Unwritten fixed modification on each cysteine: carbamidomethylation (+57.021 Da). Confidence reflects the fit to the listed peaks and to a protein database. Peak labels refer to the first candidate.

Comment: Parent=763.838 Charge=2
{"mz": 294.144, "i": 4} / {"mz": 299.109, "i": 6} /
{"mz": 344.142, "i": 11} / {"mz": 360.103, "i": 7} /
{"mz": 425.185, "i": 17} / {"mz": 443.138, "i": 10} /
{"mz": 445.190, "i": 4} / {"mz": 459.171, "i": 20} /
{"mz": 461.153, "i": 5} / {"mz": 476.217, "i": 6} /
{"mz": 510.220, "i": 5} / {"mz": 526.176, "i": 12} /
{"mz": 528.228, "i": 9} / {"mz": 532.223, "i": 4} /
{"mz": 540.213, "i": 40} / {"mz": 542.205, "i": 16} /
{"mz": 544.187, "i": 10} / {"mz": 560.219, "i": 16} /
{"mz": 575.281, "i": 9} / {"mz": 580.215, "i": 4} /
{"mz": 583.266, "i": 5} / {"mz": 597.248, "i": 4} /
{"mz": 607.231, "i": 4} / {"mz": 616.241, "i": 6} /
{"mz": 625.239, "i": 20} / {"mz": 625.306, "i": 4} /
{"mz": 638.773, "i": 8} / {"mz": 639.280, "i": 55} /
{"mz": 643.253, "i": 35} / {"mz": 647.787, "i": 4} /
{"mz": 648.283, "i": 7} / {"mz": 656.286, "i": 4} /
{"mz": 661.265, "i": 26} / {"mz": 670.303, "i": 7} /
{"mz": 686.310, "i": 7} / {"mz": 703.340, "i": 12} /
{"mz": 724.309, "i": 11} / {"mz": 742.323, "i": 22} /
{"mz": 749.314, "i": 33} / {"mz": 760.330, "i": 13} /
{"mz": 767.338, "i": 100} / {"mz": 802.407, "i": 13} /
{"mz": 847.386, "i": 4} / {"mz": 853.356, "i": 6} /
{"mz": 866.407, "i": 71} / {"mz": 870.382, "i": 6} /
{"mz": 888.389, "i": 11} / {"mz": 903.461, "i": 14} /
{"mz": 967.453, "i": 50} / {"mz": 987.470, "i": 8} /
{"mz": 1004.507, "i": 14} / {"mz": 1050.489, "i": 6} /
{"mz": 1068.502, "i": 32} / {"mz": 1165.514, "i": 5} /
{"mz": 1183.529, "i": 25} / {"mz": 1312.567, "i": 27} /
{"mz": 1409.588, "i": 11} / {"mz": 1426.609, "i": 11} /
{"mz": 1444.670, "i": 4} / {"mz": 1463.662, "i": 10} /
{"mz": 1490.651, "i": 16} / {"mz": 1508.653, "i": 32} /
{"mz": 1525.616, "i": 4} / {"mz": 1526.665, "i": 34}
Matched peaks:
* 767.34 = y(6)
* 866.41 = y(7)
* 639.28 = y(5)
* 967.45 = y(8)
* 540.21 = y(4)
* 643.25 = b(6)-H2O
* 1526.67 = p
* 1068.50 = y(9)
* 1312.57 = y(11)
* 661.27 = b(6)
* 1183.53 = y(10)
* 742.32 = b(7)-H2O
* 459.17 = b(4)
* 425.19 = y(3)
* 560.22 = b(5)
* 542.21 = b(5)-H2O
* 903.46 = y(8)-CH4SO
* 1004.51 = y(9)-CH4SO
* 802.41 = y(7)-CH4SO
* 760.33 = b(7)
* 703.34 = y(6)-CH4SO
* 1409.59 = y(12)-H2O
* 344.14 = b(3)
* 888.39 = b(8)
* 575.28 = y(5)-CH4SO
* 360.10 = internal-DED
* 648.28 = y(11)-NH3^2
* 870.38 = b(8)-H2O
* 476.22 = y(4)-CH4SO
* 1050.49 = y(9)-H2O
* 583.27 = y(10)-H2O^2
* 1165.51 = y(10)-H2O
* 647.79 = y(11)-H2O^2
* 532.22 = a(5)
* 294.14 = y(2)
Match: VDEDTTVQVDMM(ox)K
ID confidence: more likely than not
Not ruled out: VDEDTTVQVDM(ox)MK (less likely)
These differ only in where the modification sits.

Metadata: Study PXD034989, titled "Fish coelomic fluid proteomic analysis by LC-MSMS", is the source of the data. Enzyme used for proteolysis: trypsin. These spectra were measured on timsTOF Pro.